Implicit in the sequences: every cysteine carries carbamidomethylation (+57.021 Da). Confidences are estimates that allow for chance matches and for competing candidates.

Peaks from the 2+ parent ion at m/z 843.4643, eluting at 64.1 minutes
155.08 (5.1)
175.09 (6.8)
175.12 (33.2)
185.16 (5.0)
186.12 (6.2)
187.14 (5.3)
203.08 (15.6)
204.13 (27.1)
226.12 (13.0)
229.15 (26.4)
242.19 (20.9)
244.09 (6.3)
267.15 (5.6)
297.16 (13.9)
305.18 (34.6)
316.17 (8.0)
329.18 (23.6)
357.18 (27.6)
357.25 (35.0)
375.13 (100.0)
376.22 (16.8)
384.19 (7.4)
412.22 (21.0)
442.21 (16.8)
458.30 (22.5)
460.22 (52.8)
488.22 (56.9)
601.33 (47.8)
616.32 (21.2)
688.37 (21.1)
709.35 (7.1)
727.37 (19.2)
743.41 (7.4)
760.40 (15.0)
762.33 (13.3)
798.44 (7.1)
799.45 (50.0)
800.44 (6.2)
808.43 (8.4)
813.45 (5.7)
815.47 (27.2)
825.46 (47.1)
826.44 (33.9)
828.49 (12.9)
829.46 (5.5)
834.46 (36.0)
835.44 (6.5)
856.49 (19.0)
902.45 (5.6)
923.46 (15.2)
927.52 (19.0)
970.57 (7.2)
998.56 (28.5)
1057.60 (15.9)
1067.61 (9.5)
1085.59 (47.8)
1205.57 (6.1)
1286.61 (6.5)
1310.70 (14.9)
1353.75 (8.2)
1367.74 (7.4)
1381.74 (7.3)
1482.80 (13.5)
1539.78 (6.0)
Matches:
  RDVLTTGIAASPGAATGK: 0.90
Chemical formula: C71H124N22O25 | Explained intensity: 33% | Bonds covered: 8 of 17 | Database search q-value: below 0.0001 | Species: Ruegeria pomeroyi
Fragment ions:
155.08 (5.1) = ?
175.09 (6.8) = ?
175.12 (33.2) = ?
185.16 (5.0) = ?
186.12 (6.2) = y2-H2O
187.14 (5.3) = ?
203.08 (15.6) = ?
204.13 (27.1) = y2
226.12 (13.0) = PGA internal
229.15 (26.4) = ?
242.19 (20.9) = ?
244.09 (6.3) = ?
267.15 (5.6) = ?
297.16 (13.9) = PGAA internal
305.18 (34.6) = y3
316.17 (8.0) = ?
329.18 (23.6) = ?
357.18 (27.6) = ?
357.25 (35.0) = ?
375.13 (100.0) = ?
376.22 (16.8) = y4
384.19 (7.4) = ?
412.22 (21.0) = ?
442.21 (16.8) = ?
458.30 (22.5) = ?
460.22 (52.8) = ?
488.22 (56.9) = ?
601.33 (47.8) = y7
616.32 (21.2) = ?
688.37 (21.1) = y8
709.35 (7.1) = ?
727.37 (19.2) = ?
743.41 (7.4) = b7
760.40 (15.0) = ?
762.33 (13.3) = ?
798.44 (7.1) = ?
799.45 (50.0) = ?
800.44 (6.2) = ?
808.43 (8.4) = ?
813.45 (5.7) = ?
815.47 (27.2) = ?
825.46 (47.1) = ?
826.44 (33.9) = ?
828.49 (12.9) = a8
829.46 (5.5) = ?
834.46 (36.0) = precursor-H2O++
835.44 (6.5) = ?
856.49 (19.0) = b8
902.45 (5.6) = ?
923.46 (15.2) = ?
927.52 (19.0) = b9
970.57 (7.2) = a10
998.56 (28.5) = b10
1057.60 (15.9) = a11
1067.61 (9.5) = ?
1085.59 (47.8) = b11
1205.57 (6.1) = ?
1286.61 (6.5) = ?
1310.70 (14.9) = b14
1353.75 (8.2) = a15
1367.74 (7.4) = ?
1381.74 (7.3) = b15
1482.80 (13.5) = b16
1539.78 (6.0) = ?

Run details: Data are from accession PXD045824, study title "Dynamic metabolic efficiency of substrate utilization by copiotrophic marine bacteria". Organisms in this study: Alteromonas macleodii and Ruegeria pomeroyi DSS-3. Sample conditions: strain: DSS-3; material: cells; medium: acetate. Cleaved with trypsin. The instrument was Orbitrap Fusion.